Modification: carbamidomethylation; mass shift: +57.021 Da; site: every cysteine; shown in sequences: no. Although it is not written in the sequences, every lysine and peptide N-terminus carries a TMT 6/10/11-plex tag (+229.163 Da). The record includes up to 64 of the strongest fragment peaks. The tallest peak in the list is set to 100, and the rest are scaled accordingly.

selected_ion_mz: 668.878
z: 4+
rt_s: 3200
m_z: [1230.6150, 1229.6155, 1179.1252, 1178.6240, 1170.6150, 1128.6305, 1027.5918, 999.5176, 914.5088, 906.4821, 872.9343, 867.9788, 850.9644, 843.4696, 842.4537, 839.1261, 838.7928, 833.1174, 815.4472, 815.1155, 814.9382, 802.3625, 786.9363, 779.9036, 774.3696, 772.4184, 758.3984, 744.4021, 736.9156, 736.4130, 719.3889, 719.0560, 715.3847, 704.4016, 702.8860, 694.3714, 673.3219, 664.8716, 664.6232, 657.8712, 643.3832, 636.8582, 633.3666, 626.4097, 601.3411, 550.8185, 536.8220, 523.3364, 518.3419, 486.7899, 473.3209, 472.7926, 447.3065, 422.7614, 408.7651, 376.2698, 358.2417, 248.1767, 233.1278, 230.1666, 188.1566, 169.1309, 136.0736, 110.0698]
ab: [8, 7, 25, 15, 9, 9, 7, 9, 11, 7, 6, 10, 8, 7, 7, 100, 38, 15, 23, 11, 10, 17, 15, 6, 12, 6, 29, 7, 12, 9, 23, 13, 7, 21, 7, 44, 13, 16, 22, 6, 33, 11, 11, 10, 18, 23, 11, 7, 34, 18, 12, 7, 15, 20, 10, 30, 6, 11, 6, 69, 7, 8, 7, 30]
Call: GKAEQQTADQLLARADAAK
Certainty: near certain
Monoisotopic mass: 2671.5226 Da
Explained intensity: 53%
Backbone bonds with an ion: 14 of 18
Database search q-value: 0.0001
Species: Mus musculus
Order not shown by the fragments: G1-A3, L12-R14
Assignments: 376.2698 is y1 +K, 447.3065 is y2 +A, 518.3419 is y3 +A, 633.3666 is y4 +D, 704.4016 is y5 +A, 643.3832 is y10 2+, 736.4130 is y12 2+ +AD, 786.9363 is y13 2+ +T, 850.9644 is y14 2+ +Q, 358.2417 is b3 2+ +GKA, 422.7614 is b4 2+ +E, 486.7899 is b5 2+ +Q, 550.8185 is b6 2+ +Q, 601.3411 is b7 2+ +T, 636.8582 is b8 2+ +A, 694.3714 is b9 2+ +D, 758.3984 is b10 2+ +Q, 814.9382 is b11 2+ +L, 719.0560 is b16 3+, 843.4696 is y6-NH3, 914.5088 is y7-NH3, 1027.5918 is y8-NH3, 842.4537 is y14-NH3 2+, 906.4821 is y15-NH3 2+, 664.6232 is precursor-NH3 4+, 230.1666 is tag ion, 664.8716 is precursor-NH3 4+ M+1, 719.3889 is b16 3+ M+1, 736.9156 is y12 2+ M+1

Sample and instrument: Sample source (organism): Mus musculus. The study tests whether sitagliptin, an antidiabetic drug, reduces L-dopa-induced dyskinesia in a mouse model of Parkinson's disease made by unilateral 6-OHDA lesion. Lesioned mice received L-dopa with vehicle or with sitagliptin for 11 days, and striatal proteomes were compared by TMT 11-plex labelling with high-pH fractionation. Recorded for this sample: run type: fraction series; material: striatum; mixed conditions: vehicle + L-dopa and sitagliptin + L-dopa; fraction: fraction 01. The proteins had been digested by trypsin. Spectra were acquired by HCD fragmentation; the instrument was Orbitrap Exploris 240.